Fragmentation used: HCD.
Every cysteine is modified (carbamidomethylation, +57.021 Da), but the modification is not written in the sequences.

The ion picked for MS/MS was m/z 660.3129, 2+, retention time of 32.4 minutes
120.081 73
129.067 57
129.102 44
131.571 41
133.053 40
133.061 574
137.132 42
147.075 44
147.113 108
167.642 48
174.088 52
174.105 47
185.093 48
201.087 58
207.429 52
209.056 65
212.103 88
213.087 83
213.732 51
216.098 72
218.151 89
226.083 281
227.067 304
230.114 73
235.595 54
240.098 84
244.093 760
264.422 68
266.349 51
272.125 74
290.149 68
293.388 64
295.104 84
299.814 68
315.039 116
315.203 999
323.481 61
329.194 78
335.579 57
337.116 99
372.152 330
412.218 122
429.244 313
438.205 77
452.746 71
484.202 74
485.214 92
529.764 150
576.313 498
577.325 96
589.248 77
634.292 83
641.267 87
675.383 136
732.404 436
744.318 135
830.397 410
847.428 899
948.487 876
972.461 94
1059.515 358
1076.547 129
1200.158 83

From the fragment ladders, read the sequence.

The neutral mass calculated from the precursor m/z 660.3129 and charge 2+ is 1318.611 Da.

For the y series, read from the C-terminus and start from water plus a proton (19.018):
y1 147.113: +128.095 = K
y2 218.151: +71.038 = A
y3 315.203: +97.052 = P
y4 429.244: +114.041 = N
y5 576.313: +147.069 = F
y6 675.383: +99.070 = V
y7 732.404: +57.021 = G
y8 847.428: +115.024 = possibly D
y9 948.487: +101.059 = T
y10 1076.547: +128.060 = Q
Last y -> MH+ (whole peptide): 243.07 = a gap, perhaps D + Q, or E + N

b ions read from the N-terminal end; the starting point is a proton (1.007):
b2 244.093: +243.086 = a gap, perhaps D + Q, or E + N, or G + W
b3 372.152: +128.059 = Q
b? 744.318: +372.166 = possibly W + W

Result: [gap 243.086]QT[gap 115.024]GVFNPAK, incomplete where a mass is shown.

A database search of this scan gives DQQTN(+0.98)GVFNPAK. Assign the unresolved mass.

243.086: DQ, 243.086 by calculation
115.024: N(+0.98), 115.027 by calculation
The peptide's calculated mass is 1318.615 Da.

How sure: 99%
Peak annotations: 120.081 Imm-F, 129.102 y1-18, 147.113 y1, 212.103 int(NP), 216.098 a2, 218.151 y2, 226.083 b2-18, 227.067 b2-17, 230.114 int(QT), 244.093 b2, 272.125 int(N(+0.98)GV), 315.203 y3, 372.152 b3, 412.218 y4-17, 429.244 y4, 529.764 y10-18(2+), 576.313 y5, 675.383 y6, 732.404 y7, 744.318 b7, 830.397 y8-17, 847.428 y8, 948.487 y9, 1059.515 y10-17, 1076.547 y10